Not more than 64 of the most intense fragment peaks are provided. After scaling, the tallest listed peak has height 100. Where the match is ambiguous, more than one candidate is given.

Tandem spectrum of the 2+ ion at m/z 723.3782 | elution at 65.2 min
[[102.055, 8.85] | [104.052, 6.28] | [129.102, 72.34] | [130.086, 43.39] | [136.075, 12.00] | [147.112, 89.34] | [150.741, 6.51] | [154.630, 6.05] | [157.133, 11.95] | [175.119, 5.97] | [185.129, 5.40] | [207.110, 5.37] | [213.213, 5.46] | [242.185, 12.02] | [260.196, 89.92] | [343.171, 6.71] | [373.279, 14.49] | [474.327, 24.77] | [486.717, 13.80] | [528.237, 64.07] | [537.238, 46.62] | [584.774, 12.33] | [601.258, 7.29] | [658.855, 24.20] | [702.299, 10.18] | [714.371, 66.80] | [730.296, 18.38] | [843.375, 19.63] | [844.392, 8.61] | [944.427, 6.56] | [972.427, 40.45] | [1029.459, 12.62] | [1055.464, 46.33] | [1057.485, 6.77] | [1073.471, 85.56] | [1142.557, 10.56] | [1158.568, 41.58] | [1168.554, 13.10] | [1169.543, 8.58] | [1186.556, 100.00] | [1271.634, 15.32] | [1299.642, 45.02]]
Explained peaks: a1 102.06 | y1-H2O 129.10 | y1-NH3 130.09 | y1 147.11 | y2-H2O 242.19 | y2 260.20 | b3 343.17 | y3 373.28 | y4 474.33 | b8^2 486.72 | b9-H2O^2 528.24 | b9^2 537.24 | b10-H2O^2 584.77 | b5 601.26 | y11^2 658.86 | a6 702.30 | parent-H2O^2 714.37 | b6 730.30 | b7 843.38 | a8 944.43 | b8 972.43 | b9-H2O 1055.46 | b9 1073.47 | a10 1158.57 | b10-H2O 1168.55 | b10 1186.56 | b11 1299.64
Rank 1: EGREEEIETIIK (prob. 99%)
Chemical formula: C61H104N16O24; Precursor error: +0.6 ppm; Share of listed intensity explained: 89%; Backbone bonds with an ion: 9 of 11; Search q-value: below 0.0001; Organism: Bacillus atrophaeus; Neutral mass: 1444.742 Da

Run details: The specimen is from Bacillus atrophaeus ATCC 9372. Conditions of this sample: strain: ATCC 9372; material: spores; extract: SDS-PAGE single band, trypsin digest. The protein sample was treated with trypsin for digestion. MS instrument: Q Exactive HF.